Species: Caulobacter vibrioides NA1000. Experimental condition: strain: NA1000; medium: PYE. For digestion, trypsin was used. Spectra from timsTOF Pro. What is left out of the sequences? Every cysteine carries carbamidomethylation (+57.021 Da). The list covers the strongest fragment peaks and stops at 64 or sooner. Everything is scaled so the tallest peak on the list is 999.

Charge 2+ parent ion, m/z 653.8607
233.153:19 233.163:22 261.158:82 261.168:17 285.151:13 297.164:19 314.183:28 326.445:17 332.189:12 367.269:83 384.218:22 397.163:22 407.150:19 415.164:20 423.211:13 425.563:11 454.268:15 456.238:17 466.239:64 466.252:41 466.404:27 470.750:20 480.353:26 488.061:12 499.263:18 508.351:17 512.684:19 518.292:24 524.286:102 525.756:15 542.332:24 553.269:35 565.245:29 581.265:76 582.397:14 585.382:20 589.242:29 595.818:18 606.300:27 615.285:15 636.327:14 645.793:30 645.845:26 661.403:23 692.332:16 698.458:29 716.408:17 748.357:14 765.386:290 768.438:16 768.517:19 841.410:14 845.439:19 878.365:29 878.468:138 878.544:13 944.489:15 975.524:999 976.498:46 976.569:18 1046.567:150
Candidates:
1) LFAPLIADYQR 50%
2) LFAPIIADYQR 50%
Neutral mass: 1305.707 Da
Interpreted peaks for the first candidate: 975.52 y8, 765.39 y6, 1046.57 y9, 878.47 y7, 261.16 b2, 581.27 y4, 466.24 y3, 314.18 b3-H2O, 542.33 b5, 233.16 a2, 748.36 y6-NH3